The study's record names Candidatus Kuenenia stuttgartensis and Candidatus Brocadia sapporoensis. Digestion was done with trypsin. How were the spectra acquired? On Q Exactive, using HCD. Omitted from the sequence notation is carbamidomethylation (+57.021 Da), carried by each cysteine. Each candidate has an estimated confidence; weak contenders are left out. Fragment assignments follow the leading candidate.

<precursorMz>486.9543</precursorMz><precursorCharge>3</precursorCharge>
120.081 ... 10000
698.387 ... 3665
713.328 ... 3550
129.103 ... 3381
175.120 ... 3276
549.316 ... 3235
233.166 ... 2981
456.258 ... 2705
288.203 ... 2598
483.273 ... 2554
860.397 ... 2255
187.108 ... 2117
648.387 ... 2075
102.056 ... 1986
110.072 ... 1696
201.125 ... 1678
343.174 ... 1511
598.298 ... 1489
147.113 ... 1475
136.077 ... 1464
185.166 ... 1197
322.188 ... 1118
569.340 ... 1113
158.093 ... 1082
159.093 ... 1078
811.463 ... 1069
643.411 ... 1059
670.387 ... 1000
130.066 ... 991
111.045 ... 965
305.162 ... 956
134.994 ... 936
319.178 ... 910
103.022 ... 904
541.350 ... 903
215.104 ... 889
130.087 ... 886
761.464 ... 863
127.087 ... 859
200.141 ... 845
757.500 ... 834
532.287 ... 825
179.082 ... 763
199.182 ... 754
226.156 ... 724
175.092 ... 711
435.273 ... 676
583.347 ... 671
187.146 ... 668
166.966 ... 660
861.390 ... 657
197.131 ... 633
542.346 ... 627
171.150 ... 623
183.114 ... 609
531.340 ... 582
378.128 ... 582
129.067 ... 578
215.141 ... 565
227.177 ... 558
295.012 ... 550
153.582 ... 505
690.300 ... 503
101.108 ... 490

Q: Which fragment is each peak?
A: 175.120: y(1)+ +R, 322.188: y(2)+ +F, 435.273: y(3)+ +I, 549.316: y(4)+ +N, 648.387: y(5)+ +V, 761.464: y(6)+ +I, 343.174: b(3)+ +RGE, 456.258: b(4)+ +I, 569.340: b(5)+ +I, 698.387: b(6)+ +E, 811.463: b(7)+ +I, 158.093: y(1)-NH3+, 305.162: y(2)-NH3+, 532.287: y(4)-NH3+, 541.350: a(5)+, 670.387: a(6)+, 102.056: imm. E, 120.081: imm. F

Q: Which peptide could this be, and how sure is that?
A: RGEIIEIVNIFR (confidence 99%)

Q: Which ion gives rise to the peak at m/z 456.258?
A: m/z 456.258 is b(4)+: the first 4 residues (RGEI), charge 1+.

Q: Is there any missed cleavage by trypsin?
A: Number missed: 1, directly after R1.